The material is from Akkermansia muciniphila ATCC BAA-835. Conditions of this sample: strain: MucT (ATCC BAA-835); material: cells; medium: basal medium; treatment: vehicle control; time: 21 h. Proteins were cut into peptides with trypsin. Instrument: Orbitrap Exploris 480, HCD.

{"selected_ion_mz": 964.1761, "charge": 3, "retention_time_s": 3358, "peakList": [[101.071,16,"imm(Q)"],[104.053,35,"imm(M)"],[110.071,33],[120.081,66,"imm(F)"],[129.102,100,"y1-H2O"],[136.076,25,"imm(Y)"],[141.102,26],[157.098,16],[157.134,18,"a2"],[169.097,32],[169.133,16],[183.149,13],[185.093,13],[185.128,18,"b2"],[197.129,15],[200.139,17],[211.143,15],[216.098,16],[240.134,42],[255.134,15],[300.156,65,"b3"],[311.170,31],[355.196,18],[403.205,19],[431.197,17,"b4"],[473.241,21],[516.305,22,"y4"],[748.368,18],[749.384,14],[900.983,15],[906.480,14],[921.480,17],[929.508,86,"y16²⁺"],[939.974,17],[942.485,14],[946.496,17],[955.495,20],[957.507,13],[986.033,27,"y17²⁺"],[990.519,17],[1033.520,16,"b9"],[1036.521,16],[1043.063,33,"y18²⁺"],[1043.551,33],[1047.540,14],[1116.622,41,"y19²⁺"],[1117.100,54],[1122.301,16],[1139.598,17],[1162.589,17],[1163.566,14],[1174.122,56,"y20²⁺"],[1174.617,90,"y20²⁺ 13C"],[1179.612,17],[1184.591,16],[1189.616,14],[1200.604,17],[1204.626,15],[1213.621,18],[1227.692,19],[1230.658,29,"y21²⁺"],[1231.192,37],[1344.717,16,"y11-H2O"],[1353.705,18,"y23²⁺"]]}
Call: LADMLDFNLPEAVVEREVYGILQQK 0.90
Modified residues: none
Formula: C130H208N32O40S
Precursor mass error: +4.1 ppm
Matched intensity: 48%
Backbone bonds with an ion: 9 of 24
From protein: Trigger factor (tig, B2UQZ3)
Residues: 302-326
Observed mass: 2889.506 Da